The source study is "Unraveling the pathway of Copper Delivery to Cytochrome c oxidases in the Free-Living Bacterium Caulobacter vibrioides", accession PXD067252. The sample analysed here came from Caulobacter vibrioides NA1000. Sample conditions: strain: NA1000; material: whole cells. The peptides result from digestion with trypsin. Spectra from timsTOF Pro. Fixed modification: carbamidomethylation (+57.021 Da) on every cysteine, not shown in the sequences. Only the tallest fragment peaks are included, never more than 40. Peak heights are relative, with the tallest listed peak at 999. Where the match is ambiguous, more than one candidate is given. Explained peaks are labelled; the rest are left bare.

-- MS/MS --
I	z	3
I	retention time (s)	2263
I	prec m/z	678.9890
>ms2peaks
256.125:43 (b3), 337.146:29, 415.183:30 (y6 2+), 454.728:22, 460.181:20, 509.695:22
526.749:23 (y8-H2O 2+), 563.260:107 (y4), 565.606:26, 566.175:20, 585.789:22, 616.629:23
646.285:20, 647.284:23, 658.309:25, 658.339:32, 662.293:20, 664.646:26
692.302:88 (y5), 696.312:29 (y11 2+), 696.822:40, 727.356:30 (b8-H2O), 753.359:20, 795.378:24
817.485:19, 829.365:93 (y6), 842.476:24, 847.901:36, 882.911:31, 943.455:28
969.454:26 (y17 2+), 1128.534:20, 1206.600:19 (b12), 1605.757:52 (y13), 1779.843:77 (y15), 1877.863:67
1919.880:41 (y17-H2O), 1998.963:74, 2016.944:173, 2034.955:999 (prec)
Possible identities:
1. PGTSSTLTYGQLHEEVCR (confidence 90%)
Calculated mass: 2033.9477 Da
Intensity explained: 65%
Bonds covered: 7 of 17
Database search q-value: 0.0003
Protein match: Acetyl-coenzyme A synthetase (acsA, Q9A2I0)
Organism: Caulobacter vibrioides
Specificity: one end was not made by the enzyme
Residues whose order the peaks leave open: G2-T3, T6-L7, T8-L12, E15-R18